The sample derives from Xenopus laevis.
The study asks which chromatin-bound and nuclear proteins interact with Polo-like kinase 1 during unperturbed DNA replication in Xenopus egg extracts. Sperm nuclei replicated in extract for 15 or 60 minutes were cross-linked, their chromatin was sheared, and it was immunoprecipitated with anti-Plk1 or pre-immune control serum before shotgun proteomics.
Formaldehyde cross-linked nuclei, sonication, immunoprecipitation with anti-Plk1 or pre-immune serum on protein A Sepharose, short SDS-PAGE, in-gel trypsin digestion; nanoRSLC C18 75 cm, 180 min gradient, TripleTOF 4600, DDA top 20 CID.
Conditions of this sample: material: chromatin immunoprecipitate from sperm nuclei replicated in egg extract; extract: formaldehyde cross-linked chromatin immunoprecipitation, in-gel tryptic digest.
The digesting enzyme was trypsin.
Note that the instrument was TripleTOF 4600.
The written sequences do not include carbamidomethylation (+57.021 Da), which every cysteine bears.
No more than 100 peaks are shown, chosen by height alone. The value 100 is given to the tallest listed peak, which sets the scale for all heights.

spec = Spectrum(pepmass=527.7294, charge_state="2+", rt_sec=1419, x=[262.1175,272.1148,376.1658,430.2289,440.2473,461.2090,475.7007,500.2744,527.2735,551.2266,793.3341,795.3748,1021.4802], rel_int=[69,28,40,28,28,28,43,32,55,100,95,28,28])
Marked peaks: 551.2266 = y(4); 793.3341 = y(6); 262.1175 = b(2); 376.1658 = b(3)
Proposed peptides:
1. NFNQPM[+15.9949]CK, probability 90%
Share of listed intensity explained: 50%; Cleavages seen: 3 of 7; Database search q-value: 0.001; Observed mass: 1053.444 Da; Order taken from the database: N1-F2, P5-K8